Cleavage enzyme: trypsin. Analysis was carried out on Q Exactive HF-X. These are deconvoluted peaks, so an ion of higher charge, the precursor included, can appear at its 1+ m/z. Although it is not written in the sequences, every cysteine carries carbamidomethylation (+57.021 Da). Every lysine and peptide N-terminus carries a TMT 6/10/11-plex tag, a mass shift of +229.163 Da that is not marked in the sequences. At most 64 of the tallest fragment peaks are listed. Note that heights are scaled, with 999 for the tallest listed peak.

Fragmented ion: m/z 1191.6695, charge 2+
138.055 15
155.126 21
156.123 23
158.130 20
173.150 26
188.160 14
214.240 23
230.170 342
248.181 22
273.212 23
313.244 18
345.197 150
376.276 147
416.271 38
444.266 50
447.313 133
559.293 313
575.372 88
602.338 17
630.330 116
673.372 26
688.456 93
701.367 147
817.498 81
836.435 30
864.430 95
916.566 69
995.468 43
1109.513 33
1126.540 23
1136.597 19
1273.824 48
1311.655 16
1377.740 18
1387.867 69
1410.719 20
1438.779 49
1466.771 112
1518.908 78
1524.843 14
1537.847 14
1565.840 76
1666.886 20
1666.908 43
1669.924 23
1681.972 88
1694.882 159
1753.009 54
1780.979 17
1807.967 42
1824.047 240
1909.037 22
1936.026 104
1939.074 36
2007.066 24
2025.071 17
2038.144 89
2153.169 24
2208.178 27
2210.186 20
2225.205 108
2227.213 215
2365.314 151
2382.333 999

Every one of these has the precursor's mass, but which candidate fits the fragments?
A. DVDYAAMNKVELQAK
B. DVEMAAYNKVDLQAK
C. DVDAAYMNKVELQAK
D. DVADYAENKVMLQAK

Choice C (DVDAAYMNKVELQAK).

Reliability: 99%
Fragment matches: 2382.333 [precursor], 230.170 [intact tag], 559.293 [b3], 1824.047 [y12], 1694.882 [b11], 345.197 [b1], 376.276 [y1], 701.367 [b5], 447.313 [y2], 630.330 [b4], 1466.771 [b9], 1936.026 [b13], 864.430 [b6], 688.456 [y4], 2038.144 [y14], 1681.972 [y10], 575.372 [y3], 817.498 [y5], 1518.908 [y9], 1565.840 [b10], 1387.867 [y8], 916.566 [y6], 1753.009 [y11], 444.266 [b2], 1438.779 [a9], 1273.824 [y7], 995.468 [b7], 1807.967 [b12], 416.271 [a2], 1939.074 [y13], 1109.513 [b8], 836.435 [a6], 673.372 [a5], 2007.066 [b14], 1666.886 [a11], 602.338 [a4], 1537.847 [a10]